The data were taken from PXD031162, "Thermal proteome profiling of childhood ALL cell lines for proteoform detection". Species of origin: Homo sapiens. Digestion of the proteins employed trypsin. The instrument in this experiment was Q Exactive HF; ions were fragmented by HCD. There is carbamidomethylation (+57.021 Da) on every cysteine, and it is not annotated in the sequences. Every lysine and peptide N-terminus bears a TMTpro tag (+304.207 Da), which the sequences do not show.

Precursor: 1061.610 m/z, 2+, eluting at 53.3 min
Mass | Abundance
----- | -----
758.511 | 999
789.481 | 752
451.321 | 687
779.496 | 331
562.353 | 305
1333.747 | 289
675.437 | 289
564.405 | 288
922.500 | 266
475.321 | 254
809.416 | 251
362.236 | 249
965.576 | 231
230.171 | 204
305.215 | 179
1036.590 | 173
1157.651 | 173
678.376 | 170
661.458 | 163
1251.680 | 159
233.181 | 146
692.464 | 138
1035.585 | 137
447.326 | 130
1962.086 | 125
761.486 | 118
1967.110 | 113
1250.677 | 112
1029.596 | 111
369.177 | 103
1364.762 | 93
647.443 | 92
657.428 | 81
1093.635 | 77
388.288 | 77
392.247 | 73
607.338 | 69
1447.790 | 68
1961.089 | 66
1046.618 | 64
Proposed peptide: GISLNPE[Methyl]QWSQLK
Probability: 90%
Mods: methylation on E7
Elemental formula: C84[13C]14H158N20[15N]4O27
Explained intensity: 59%
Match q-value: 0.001
Source protein: Activated RNA polymerase II transcriptional coactivator p15 (SUB1, P53999)
Location: 102-114
Species: Homo sapiens
Precursor neutral mass: 2121.205 Da
Residues whose order the peaks leave open: P6-E7
Labelled peaks: [(789.481, "b5"), (451.321, "y1"), (779.496, "y4"), (562.353, "b3"), (1333.747, "y8"), (675.437, "b4"), (564.405, "y2"), (475.321, "b2"), (362.236, "b1"), (965.576, "y5"), (305.215, "intact tag"), (1157.651, "b8"), (692.464, "y3"), (447.326, "a2"), (761.486, "y4-18"), (1029.596, "b7"), (369.177, "PE[Methyl]Q internal"), (647.443, "a4"), (657.428, "b4-18"), (1093.635, "y6"), (1447.790, "y9")]